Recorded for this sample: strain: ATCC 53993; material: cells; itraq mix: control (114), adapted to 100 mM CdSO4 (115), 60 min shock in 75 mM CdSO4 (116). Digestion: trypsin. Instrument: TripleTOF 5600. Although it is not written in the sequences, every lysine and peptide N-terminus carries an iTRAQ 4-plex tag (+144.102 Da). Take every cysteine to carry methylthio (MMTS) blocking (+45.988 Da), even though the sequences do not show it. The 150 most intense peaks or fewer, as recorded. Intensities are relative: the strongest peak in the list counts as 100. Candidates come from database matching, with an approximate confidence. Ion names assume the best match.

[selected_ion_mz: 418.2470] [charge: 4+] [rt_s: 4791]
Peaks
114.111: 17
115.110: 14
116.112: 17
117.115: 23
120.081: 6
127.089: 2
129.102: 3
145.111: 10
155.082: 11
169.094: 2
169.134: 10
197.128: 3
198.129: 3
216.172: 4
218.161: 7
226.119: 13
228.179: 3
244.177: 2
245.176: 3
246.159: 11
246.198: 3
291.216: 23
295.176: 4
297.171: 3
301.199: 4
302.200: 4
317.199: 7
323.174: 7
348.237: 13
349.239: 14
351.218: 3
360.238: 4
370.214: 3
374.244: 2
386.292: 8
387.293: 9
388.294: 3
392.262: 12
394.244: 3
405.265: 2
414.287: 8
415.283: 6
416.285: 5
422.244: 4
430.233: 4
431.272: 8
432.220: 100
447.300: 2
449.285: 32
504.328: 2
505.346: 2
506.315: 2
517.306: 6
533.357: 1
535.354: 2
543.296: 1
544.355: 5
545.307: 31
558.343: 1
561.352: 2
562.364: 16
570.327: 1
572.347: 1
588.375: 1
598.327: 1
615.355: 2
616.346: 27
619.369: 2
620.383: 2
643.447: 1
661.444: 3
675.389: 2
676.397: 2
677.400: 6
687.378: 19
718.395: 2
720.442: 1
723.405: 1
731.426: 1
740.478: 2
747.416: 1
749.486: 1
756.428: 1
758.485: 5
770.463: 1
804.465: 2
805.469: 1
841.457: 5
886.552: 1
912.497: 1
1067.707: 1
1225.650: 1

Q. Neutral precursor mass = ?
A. That works out to 1668.959 Da: (m/z − 1.00728) × 4.

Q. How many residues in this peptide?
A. 15 residues.

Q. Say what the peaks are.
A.
y1 +K	291.216
y2 +T	392.262
y3 +G	449.285
y4 +I	562.364
y5 +V	661.444
y6 +P	758.485
y8 +GA	886.552
y13++	677.400
b1 +T	246.159
b2 +A	317.199
b3 +D	432.220
b4 +I	545.307
b5 +A	616.346
b6 +A	687.378
b8 +PG	841.457
b9 +A	912.497
y3-H2O	431.272
y4-H2O	544.355
y6-H2O	740.478
b5-H2O	598.327
a1	218.161
PG-CO internal	127.089
PG internal	155.082
PV-CO internal	169.134
PV internal	197.128
APG internal	226.119
PGAP internal	323.174
PGAPV internal	422.244
whole tag	145.111
reporter	114.111
reporter	115.110
reporter	116.112
reporter	117.115

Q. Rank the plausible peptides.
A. TADIAAPGAPVIGTK
Confidence in the match: firm, 99%
Other contenders: none

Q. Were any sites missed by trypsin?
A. No, none.

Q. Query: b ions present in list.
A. b1, b2, b3, b4, b5, b6, b8 and b9.

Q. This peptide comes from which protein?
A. 3-isopropylmalate dehydrogenase (leuB, B7J4T5), residues 330 to 344.